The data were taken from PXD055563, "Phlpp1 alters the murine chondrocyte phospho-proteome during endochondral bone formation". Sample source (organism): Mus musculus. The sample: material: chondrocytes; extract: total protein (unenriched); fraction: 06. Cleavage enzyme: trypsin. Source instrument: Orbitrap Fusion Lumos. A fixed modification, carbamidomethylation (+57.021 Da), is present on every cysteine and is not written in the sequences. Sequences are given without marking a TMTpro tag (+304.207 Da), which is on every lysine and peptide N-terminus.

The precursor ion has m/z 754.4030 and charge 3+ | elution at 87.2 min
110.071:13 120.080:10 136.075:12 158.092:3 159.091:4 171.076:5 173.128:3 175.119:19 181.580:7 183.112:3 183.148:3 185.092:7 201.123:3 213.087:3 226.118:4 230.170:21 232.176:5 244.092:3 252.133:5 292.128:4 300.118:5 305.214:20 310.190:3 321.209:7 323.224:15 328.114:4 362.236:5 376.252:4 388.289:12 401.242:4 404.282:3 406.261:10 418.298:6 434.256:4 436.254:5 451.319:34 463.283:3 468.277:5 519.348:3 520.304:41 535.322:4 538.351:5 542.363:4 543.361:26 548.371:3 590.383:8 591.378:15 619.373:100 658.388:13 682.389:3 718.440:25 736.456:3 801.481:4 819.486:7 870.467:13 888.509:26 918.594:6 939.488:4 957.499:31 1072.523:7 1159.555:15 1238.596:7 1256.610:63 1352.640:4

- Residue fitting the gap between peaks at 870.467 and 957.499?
  Measured gap 87.032 versus residue mass 87.032: a match to serine (S).

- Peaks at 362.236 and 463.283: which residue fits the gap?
  The gap amounts to 101.047; the matching residue is threonine (T) at residue mass 101.048.

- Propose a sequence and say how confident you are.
  GTGVVTSVPSDSPDDLAALR
Probability: 99%

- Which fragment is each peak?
  175.12 = y1 | 543.36 = y5 | 658.39 = y6 | 870.47 = y8 | 957.50 = y9 | 1072.52 = y10 | 1159.56 = y11 | 1256.61 = y12 | 362.24 = b1 | 463.28 = b2 | 520.30 = b3 | 619.37 = b4 | 718.44 = b5 | 819.49 = b6 | 158.09 = y1-NH3 | 939.49 = y9-H2O | 1238.60 = y12-H2O | 801.48 = b6-H2O | 888.51 = b7-H2O | 591.38 = a4 | 173.13 = int. VT-CO | 183.11 = int. VT-H2O | 185.09 = int. PS | 201.12 = int. VT | 213.09 = int. PD | 300.12 = int. PSD | 328.11 = int. PDD | 305.21 = whole tag

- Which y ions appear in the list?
  y1, y5, y6, y8, y9, y10, y11 and y12.